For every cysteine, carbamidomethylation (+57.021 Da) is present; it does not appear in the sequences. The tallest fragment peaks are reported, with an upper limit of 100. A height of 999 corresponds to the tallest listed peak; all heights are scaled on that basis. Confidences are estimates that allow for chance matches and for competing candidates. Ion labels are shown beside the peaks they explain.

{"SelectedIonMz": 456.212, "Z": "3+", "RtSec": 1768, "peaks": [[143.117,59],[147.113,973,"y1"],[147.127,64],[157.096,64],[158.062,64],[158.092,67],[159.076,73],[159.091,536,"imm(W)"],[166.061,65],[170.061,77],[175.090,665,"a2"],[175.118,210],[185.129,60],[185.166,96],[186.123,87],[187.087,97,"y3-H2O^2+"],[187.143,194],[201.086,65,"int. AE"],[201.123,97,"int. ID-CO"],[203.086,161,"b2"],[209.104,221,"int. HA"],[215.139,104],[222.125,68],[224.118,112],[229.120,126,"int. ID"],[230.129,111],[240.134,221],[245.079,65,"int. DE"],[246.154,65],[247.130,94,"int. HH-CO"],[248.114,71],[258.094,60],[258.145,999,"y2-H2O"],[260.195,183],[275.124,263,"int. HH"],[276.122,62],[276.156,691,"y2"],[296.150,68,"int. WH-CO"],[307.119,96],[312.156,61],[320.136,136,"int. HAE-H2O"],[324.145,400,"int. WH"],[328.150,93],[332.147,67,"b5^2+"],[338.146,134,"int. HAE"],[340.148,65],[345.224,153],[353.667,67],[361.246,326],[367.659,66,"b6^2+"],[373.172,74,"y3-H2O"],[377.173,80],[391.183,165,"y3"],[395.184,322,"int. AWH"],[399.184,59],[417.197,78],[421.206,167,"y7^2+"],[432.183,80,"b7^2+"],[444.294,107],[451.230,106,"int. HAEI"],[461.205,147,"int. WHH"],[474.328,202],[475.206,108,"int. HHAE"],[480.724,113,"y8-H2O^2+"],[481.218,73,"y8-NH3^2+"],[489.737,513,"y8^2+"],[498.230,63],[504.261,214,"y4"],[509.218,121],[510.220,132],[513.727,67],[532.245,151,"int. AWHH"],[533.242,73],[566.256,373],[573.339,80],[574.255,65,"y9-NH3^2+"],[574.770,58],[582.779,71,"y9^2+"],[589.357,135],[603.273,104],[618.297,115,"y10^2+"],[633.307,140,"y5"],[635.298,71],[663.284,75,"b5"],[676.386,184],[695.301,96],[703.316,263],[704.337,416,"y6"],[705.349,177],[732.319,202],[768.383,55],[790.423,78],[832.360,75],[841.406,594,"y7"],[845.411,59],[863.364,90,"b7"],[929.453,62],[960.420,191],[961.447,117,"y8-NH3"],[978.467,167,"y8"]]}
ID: MAWHHAEIDEK
Probability: 99%
Molecular formula: C60H87N17O18S; Calculated monoisotopic mass: 1365.6136 Da; From protein: Glutamate dehydrogenase (gdhA, Q1LD03); Position in protein: 405-415
Likely also present: KGCYPGQEVVAR [z=3] - y1 175.118, b2 186.123, y2 246.154, y3 345.224, y4 444.294, b4 509.218, y5 573.339

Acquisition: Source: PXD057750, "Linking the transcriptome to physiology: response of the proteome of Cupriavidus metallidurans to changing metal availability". Source organism: Cupriavidus metallidurans CH34. Conditions of this sample: medium: Tris-buffered mineral salt medium with sodium gluconate. The protein sample was treated with trypsin for digestion. These are HCD spectra acquired on Orbitrap Exploris 480.